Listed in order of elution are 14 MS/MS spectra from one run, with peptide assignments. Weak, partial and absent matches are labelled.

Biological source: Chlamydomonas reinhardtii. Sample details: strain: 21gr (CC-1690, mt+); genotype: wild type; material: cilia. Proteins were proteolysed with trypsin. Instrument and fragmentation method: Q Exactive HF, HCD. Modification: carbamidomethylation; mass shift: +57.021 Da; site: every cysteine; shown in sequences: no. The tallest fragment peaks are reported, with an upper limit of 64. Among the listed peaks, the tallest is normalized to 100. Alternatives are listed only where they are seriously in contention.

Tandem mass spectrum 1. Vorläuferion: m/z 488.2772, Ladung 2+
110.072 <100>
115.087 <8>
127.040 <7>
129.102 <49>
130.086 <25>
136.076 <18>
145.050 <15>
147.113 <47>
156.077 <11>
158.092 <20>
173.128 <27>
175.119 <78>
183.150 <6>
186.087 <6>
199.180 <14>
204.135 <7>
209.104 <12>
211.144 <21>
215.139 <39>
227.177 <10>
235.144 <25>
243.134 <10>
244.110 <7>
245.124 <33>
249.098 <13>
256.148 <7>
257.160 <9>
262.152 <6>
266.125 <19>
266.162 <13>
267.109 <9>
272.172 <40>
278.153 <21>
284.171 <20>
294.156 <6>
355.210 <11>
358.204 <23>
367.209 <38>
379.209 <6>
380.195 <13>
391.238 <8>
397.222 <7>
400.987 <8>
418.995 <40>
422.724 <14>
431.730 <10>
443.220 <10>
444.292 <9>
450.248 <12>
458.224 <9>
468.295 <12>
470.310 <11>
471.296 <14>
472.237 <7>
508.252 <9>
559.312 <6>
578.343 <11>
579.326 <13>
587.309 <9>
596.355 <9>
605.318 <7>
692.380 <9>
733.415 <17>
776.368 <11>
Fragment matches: 147.113 is y1; 284.171 is y2; 355.210 is y3; 468.295 is y4; 596.355 is y5; 733.415 is y6; 367.209 is y6++; 431.730 is y7++; 243.134 is b2; 380.195 is b3; 508.252 is b4; 692.380 is b6; 129.102 is y1-H2O; 130.086 is y1-NH3; 266.162 is y2-H2O; 579.326 is y5-NH3; 422.724 is y7-H2O++; 215.139 is a2; 379.209 is int(HQL); 450.248 is int(HQLA); 110.072 is imm(H)
Peptide call: LEHQLAHK
Certainty: 90%
Calculated monoisotopic mass: 974.5298 Da
Share of listed intensity explained: 42%
From protein: Cilia- and flagella-associated protein 263 (CHLRE_17g717150v5, A0A2K3CQ22)

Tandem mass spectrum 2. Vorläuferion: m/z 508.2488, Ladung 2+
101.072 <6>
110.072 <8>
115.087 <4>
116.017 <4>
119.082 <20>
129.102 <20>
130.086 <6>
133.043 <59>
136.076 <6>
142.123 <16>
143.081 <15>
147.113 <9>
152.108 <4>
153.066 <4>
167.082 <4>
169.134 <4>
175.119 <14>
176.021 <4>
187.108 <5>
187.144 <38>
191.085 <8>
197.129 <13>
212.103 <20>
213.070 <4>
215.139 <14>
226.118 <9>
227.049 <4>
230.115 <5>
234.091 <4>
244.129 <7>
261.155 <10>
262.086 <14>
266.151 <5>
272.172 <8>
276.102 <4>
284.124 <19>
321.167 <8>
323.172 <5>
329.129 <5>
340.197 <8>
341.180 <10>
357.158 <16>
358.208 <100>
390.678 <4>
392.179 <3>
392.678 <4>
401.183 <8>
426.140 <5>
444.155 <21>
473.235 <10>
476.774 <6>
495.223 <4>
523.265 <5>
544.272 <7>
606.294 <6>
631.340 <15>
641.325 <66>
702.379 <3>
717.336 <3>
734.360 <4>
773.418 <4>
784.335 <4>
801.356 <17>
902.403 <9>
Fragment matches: 147.113 is y1; 261.155 is y2; 358.208 is y3; 473.235 is y4; 544.272 is y5; 641.325 is y6; 321.167 is y6++; 801.356 is y7; 401.183 is y7++; 902.403 is y8; 215.139 is b2; 129.102 is y1-H2O; 130.086 is y1-NH3; 244.129 is y2-NH3; 340.197 is y3-H2O; 341.180 is y3-NH3; 784.335 is y7-NH3; 392.179 is y7-H2O++; 197.129 is b2-H2O; 357.158 is b3-H2O; 187.144 is a2; 212.103 is int(PN); 234.091 is int(TC-CO); 262.086 is int(TC); 284.124 is int(PAD); 329.129 is int(CPA); 444.155 is int(CPAD); 495.223 is int(PADPN); 133.043 is imm(C(cam))
Peptide call: ITCPADPNK
Certainty: 99%
Calculated monoisotopic mass: 1014.4804 Da
Share of listed intensity explained: 70%
From protein: Cilia- and flagella-associated protein 20 (CFAP20, A8IU92)

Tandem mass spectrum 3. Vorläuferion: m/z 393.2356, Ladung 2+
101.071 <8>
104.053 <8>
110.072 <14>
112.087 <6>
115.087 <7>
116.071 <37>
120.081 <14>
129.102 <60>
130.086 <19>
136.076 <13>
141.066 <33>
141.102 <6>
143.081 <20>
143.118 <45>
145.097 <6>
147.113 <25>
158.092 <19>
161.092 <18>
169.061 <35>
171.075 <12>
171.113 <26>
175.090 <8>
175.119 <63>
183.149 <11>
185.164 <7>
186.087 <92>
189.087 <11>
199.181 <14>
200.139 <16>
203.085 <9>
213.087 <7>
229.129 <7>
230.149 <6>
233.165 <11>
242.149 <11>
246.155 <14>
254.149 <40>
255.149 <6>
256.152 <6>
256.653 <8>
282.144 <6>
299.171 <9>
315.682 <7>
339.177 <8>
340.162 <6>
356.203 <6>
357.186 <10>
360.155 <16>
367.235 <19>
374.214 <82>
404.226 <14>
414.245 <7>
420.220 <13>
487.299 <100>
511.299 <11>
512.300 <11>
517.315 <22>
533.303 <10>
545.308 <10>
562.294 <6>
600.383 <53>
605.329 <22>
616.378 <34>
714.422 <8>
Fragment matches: 175.119 is y1; 246.155 is y2; 374.214 is y3; 487.299 is y4; 600.383 is y5; 714.422 is y6; 186.087 is b2; 299.171 is b3; 229.129 is y2-NH3; 356.203 is y3-H2O; 357.186 is y3-NH3; 169.061 is b2-NH3; 282.144 is b3-NH3; 158.092 is a2; 101.071 is imm(Q); 112.087 is imm(R-NH3)
Peptide call: ANIIQAR
Certainty: 99%
Calculated monoisotopic mass: 784.4555 Da
Share of listed intensity explained: 41%

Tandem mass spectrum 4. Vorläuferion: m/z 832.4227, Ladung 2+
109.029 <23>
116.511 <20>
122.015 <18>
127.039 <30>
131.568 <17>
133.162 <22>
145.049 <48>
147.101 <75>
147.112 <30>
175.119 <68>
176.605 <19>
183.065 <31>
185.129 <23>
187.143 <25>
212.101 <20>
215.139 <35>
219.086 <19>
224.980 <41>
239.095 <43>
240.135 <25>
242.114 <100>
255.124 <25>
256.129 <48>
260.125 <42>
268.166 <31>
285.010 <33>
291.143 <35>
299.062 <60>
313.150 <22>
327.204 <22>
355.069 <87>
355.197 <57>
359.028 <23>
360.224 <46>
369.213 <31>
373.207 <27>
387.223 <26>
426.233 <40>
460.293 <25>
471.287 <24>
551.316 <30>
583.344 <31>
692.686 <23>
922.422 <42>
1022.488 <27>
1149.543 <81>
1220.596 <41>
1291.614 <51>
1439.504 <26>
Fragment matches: 147.112 is y1; 360.224 is y3; 922.422 is y8; 1149.543 is y11; 1220.596 is y12; 1291.614 is y13; 260.125 is b3; 373.207 is b4; 242.114 is b3-H2O; 355.197 is b4-H2O; 426.233 is b5-H2O
Peptide call: ASTLAAGAVCSDTVNVK
Certainty: 90%
Calculated monoisotopic mass: 1662.8247 Da
Share of listed intensity explained: 31%

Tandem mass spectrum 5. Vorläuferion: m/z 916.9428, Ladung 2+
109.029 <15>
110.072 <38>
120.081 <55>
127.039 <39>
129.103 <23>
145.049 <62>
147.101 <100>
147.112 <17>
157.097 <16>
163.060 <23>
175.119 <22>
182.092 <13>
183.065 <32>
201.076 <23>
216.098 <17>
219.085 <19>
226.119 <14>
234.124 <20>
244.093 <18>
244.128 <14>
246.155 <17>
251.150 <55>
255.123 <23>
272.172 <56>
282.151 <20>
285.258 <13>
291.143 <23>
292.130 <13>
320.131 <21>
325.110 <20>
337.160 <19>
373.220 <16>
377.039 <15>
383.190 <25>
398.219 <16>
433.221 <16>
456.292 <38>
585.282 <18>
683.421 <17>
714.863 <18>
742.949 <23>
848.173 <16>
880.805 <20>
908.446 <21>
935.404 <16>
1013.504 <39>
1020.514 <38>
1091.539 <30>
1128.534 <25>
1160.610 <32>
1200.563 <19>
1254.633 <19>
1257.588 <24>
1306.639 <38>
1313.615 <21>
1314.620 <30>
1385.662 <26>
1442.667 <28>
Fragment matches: 175.119 is y1; 272.172 is y2; 373.220 is y3; 1013.504 is y13; 1128.534 is y14; 1313.615 is y17; 157.097 is b2; 244.128 is b3; 226.119 is b3-H2O; 129.103 is a2; 244.093 is int(GAD); 292.130 is int(SFG); 120.081 is imm(F); 1314.620 is y17 M+1
Peptide call: GVSFGAGGADGGGGGGGAGLTPR via the M+1 peak
Certainty: 90%
Calculated monoisotopic mass: 1830.8609 Da
Share of listed intensity explained: 24%
From protein: Uncharacterized protein (CHLRE_01g003532v5, A0A2K3E4V6)

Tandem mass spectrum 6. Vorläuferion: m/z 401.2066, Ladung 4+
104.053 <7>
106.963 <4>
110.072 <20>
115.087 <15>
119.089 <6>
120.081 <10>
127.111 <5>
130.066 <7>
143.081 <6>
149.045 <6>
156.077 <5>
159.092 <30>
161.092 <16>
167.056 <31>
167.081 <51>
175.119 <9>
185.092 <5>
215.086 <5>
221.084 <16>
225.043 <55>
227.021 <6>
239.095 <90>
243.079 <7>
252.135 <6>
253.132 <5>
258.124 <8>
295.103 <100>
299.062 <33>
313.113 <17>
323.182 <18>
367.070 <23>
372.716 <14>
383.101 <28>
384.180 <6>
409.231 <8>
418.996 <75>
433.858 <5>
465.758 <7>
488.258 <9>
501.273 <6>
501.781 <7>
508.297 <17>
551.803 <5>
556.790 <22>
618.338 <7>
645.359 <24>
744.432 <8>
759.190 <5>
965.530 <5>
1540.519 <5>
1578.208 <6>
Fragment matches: 156.077 is y1; 253.132 is y2; 409.231 is y3; 508.297 is y4; 645.359 is y5; 323.182 is y5++; 744.432 is y6; 372.716 is y6++; 465.758 is y7++; 501.273 is y8++; 551.803 is y9++; 243.079 is b2-H2O; 104.053 is imm(M); 110.072 is imm(H); 159.092 is imm(W)
Peptide call: EMAAPTAWVHVRPH
Certainty: 99%
Calculated monoisotopic mass: 1600.7933 Da
Share of listed intensity explained: 20%
From protein: Flagellar radial spoke protein 4 (RSP4, Q01656)

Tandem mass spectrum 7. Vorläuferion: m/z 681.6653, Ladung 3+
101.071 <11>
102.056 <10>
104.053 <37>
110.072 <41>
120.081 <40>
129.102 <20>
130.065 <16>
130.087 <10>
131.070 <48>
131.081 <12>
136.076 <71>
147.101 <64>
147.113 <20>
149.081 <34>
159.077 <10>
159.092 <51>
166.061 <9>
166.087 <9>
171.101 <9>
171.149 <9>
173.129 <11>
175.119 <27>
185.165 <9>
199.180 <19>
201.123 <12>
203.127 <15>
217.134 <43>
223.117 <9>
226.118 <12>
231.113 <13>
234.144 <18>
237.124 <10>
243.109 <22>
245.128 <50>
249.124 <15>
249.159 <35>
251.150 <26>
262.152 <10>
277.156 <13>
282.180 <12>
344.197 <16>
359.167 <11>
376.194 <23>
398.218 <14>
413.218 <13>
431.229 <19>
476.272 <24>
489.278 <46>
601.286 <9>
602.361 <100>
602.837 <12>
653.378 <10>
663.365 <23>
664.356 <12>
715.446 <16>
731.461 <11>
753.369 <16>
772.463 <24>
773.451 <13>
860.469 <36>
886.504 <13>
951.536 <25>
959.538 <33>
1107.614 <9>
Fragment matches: 175.119 is y1; 262.152 is y2; 376.194 is y3; 489.278 is y4; 602.361 is y5; 715.446 is y6; 772.463 is y7; 886.504 is y8; 277.156 is b2; 245.128 is y2-NH3; 359.167 is y3-NH3; 753.369 is y13-H2O++; 249.159 is a2; 101.071 is imm(Q); 104.053 is imm(M); 136.076 is imm(Y)
Peptide call: YLNQYNDMNNGILLNSR via the M+1 peak
Certainty: 90%
Close rivals: YLNLYNDM[Oxidation]NNGILLNSR 5%
More than one sequence is compatible with the scan.
Calculated monoisotopic mass: 2040.9687 Da
Share of listed intensity explained: 35%
From protein: PAS domain-containing protein (CHLRE_08g362100v5, A0A2K3DGM5)

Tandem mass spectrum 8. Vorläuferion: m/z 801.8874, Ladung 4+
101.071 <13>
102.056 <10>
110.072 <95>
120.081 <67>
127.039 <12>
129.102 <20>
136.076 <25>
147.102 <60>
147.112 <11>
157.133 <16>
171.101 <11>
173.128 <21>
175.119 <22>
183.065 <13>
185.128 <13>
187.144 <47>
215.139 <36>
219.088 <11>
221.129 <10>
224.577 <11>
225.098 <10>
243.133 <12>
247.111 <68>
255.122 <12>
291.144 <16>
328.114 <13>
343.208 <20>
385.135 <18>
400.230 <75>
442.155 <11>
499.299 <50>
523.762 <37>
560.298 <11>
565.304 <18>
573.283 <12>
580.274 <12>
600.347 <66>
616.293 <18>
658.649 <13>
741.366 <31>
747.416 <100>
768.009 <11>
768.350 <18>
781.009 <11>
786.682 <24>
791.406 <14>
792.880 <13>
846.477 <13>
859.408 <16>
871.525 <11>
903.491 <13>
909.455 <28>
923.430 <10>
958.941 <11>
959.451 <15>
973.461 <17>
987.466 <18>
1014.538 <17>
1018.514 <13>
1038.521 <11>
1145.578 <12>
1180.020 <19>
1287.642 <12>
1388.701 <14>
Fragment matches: 175.119 is y1; 343.208 is y3; 400.230 is y4; 499.299 is y5; 600.347 is y6; 747.416 is y7; 846.477 is y8; 903.491 is y9; 1018.514 is y10; 1287.642 is y13; 741.366 is b7; 909.455 is b9; 523.762 is b10++; 923.430 is b17++; 958.941 is b18++; 987.466 is b19++; 658.649 is b19+++; 786.682 is b23+++; 792.880 is b15-NH3++; 291.144 is a3; 225.098 is int(HS); 328.114 is int(PDD); 385.135 is int(GPDD); 102.056 is imm(E); 110.072 is imm(H); 120.081 is imm(F); 959.451 is b18++ M+1
Peptide call: FGNHSVVPAHFAVTHDEAGPDDGVFTVGPAR via the M+1 peak
Certainty: 99%
Calculated monoisotopic mass: 3202.5221 Da
Share of listed intensity explained: 55%

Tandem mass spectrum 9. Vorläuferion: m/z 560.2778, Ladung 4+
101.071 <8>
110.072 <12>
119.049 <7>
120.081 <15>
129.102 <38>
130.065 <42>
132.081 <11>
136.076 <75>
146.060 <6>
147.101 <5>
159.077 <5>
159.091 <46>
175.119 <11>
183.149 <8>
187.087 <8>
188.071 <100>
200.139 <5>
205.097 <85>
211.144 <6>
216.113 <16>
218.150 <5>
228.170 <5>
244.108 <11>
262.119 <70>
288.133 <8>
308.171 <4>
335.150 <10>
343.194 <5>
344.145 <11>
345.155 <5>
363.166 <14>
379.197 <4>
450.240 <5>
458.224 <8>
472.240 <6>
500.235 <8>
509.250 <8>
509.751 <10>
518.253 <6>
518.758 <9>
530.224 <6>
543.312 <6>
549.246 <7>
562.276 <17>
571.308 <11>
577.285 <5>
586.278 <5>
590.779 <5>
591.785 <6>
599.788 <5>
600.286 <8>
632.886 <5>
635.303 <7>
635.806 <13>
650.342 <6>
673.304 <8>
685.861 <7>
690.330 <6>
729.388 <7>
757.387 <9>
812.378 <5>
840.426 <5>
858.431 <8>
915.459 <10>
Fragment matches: 175.119 is y1; 335.150 is y2; 562.276 is y4; 690.330 is y5; 308.171 is b3; 518.253 is b9++; 599.788 is b10++; 635.303 is b11++; 673.304 is y5-NH3; 509.250 is b9-H2O++; 590.779 is b10-H2O++; 549.246 is int(HFTY); 101.071 is imm(Q); 110.072 is imm(H); 120.081 is imm(F); 136.076 is imm(Y); 509.751 is b9-H2O++ M+1; 518.758 is b9++ M+1; 600.286 is b10++ M+1; 635.806 is b11++ M+1
Peptide call: LGHINDHFTYALYQNICR via the M+3 peak
Certainty: 90%
Calculated monoisotopic mass: 2234.0691 Da
Share of listed intensity explained: 27%
From protein: AAA+ ATPase domain-containing protein (CHLRE_02g107050v5, A0A2K3E2P7)

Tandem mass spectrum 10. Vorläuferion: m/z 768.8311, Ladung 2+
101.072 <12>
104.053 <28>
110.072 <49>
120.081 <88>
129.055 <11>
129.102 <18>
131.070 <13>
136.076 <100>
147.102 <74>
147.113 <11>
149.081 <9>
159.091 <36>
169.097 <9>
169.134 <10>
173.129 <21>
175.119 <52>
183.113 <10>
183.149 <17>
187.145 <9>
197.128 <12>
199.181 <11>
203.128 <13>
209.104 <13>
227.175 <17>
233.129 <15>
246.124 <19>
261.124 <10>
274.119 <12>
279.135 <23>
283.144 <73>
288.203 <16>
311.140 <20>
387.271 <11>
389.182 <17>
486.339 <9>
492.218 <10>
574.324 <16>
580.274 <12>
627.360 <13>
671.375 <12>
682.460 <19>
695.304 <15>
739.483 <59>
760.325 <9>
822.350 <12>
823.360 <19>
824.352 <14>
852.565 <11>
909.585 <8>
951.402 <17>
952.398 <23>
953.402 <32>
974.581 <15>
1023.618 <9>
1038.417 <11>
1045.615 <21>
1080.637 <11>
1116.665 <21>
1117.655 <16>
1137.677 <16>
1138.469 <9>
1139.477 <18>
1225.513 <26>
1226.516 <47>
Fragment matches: 175.119 is y1; 288.203 is y2; 951.402 is y7; 311.140 is b2; 283.144 is a2; 104.053 is imm(M); 120.081 is imm(F); 136.076 is imm(Y); 159.091 is imm(W); 952.398 is y7 M+1; 953.402 is y7 M+2
Peptide call: FYSWEECMNLR via the M+2 peak
Certainty: 70%

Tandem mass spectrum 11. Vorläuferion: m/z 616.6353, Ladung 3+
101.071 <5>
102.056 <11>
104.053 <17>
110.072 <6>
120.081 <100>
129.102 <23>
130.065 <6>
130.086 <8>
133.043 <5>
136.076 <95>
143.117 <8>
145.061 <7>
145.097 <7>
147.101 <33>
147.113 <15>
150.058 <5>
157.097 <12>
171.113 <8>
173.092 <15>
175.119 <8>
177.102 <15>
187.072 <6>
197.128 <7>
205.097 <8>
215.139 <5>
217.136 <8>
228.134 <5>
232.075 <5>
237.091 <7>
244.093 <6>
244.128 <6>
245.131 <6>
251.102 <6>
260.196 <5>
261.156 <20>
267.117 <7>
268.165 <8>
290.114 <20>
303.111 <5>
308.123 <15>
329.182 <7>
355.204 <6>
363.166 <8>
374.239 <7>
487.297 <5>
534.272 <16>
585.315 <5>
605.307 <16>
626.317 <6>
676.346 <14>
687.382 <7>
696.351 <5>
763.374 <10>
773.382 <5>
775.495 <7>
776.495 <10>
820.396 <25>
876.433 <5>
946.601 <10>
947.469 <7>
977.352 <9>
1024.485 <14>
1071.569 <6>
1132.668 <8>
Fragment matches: 147.113 is y1; 261.156 is y2; 374.239 is y3; 534.272 is y4; 605.307 is y5; 676.346 is y6; 763.374 is y7; 820.396 is y8; 1024.485 is y10; 145.061 is b2; 308.123 is b3; 129.102 is y1-H2O; 130.086 is y1-NH3; 244.128 is y2-NH3; 696.351 is y14-NH3++; 290.114 is b3-H2O; 143.117 is int(AV-CO); 145.097 is int(TA-CO); 157.097 is int(VG); 171.113 is int(AV); 173.092 is int(TA); 177.102 is int(GF-CO); 197.128 is int(IT-H2O); 205.097 is int(GF); 215.139 is int(IT); 217.136 is int(MI-CO); 228.134 is int(IN); 232.075 is int(AC); 245.131 is int(MI); 251.102 is int(SY); 303.111 is int(AAC); 329.182 is int(TAVG); 363.166 is int(FGSA); 104.053 is imm(M); 120.081 is imm(F); 133.043 is imm(C(cam)); 136.076 is imm(Y)
Peptide call: GSYMITAVGFGSAACINK via the M+1 peak
Certainty: 99%
Calculated monoisotopic mass: 1845.8753 Da
Share of listed intensity explained: 73%
From protein: Fungal lipase-type domain-containing protein (CHLRE_09g390615v5, A0A2K3DE56)

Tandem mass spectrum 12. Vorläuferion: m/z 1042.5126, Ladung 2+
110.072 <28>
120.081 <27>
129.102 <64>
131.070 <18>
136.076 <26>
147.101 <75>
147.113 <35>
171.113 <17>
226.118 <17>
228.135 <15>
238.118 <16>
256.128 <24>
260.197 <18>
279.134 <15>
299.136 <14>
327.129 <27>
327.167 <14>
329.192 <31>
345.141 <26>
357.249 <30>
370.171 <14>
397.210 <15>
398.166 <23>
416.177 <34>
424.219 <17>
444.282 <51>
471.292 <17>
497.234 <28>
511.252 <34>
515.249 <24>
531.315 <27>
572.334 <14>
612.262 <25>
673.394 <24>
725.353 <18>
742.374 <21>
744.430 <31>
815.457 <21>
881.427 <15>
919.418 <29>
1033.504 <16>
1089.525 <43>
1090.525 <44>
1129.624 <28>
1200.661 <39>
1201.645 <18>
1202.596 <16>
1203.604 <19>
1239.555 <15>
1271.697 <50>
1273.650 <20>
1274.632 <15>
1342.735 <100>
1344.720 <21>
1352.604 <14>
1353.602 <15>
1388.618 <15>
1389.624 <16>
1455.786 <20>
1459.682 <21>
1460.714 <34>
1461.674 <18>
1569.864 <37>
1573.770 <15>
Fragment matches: 147.113 is y1; 260.197 is y2; 444.282 is y4; 531.315 is y5; 1352.604 is y12; 129.102 is y1-H2O; 1388.618 is b12-NH3; 1033.504 is p-NH3++; 120.081 is imm(F); 1353.602 is y12 M+1; 1389.624 is b12-NH3 M+1
Peptide call: KIEFNVNDACDVFSPSLK via the M+1 peak
Certainty: 65%
Close rivals: KIEFNVN[Deamidated]DACDVFSPSLK 5%
Either deamidation, or the instrument picked a heavier isotope.

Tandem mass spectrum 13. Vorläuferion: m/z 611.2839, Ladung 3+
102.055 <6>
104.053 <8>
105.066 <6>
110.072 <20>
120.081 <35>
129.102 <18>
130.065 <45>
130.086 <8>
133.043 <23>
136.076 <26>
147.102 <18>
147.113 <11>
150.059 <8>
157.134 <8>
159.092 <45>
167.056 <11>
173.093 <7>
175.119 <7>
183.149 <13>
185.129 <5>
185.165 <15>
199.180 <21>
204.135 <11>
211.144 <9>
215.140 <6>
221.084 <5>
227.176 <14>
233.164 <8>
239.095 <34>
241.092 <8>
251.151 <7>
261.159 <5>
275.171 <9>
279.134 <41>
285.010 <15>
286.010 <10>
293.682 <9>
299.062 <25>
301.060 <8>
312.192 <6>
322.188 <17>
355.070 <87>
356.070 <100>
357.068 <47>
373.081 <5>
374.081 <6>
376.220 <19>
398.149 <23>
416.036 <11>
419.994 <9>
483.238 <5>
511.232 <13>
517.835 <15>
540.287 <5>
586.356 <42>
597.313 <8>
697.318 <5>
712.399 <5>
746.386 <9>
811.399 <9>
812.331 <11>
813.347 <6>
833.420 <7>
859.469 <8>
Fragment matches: 147.113 is y1; 204.135 is y2; 275.171 is y3; 376.220 is y4; 586.356 is y6; 293.682 is y6++; 746.386 is y7; 833.420 is y8; 398.149 is b3; 511.232 is b4; 697.318 is b5; 129.102 is y1-H2O; 130.086 is y1-NH3; 483.238 is a4; 312.192 is int(PLT); 102.055 is imm(E); 104.053 is imm(M); 110.072 is imm(H); 133.043 is imm(C(cam)); 159.092 is imm(W)
Peptide call: MEHLWDWSCPLTAGK via the M+1 peak
Certainty: 99%
Calculated monoisotopic mass: 1829.8229 Da
Share of listed intensity explained: 28%
From protein: Dynein axonemal intermediate chain 4 (BOP5, Q5XPS1)

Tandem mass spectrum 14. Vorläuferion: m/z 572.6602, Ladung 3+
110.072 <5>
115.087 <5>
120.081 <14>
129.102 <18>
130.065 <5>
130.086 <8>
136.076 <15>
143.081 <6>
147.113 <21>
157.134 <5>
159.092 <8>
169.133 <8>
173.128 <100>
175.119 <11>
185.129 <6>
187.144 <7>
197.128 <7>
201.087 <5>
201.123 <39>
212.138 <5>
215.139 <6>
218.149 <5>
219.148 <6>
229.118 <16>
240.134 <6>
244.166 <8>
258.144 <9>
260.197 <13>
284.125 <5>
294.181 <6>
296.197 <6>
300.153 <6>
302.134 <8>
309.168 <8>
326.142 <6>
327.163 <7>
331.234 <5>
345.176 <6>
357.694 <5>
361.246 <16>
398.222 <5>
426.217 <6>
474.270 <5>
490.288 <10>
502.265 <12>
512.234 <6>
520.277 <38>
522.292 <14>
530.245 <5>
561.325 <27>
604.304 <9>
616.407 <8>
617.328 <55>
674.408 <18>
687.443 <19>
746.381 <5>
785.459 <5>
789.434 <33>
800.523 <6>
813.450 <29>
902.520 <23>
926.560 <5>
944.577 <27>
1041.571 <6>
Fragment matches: 147.113 is y1; 260.197 is y2; 361.246 is y3; 490.288 is y4; 561.325 is y5; 674.408 is y6; 789.434 is y7; 902.520 is y8; 520.277 is b4; 617.328 is b5; 309.168 is b5++; 357.694 is b6++; 813.450 is b7; 1041.571 is b9; 129.102 is y1-H2O; 130.086 is y1-NH3; 502.265 is b4-H2O; 398.222 is b7-H2O++; 785.459 is a7; 157.134 is int(LA-CO); 169.133 is int(PV-CO); 185.129 is int(LA); 187.144 is int(TL-CO); 197.128 is int(PV); 201.087 is int(AE); 201.123 is int(VE-CO); 215.139 is int(TL); 229.118 is int(VE); 284.125 is int(AET-H2O); 294.181 is int(PPV); 300.153 is int(DLA); 302.134 is int(AET); 522.292 is int(PPVLD); 136.076 is imm(Y)
Peptide call: KYVEPPVLDLAETLK via the M+1 peak
Certainty: 99%
Calculated monoisotopic mass: 1713.9553 Da
Share of listed intensity explained: 61%
From protein: Dynein-1-beta heavy chain, flagellar inner arm I1 complex (DHC10, Q9MBF8)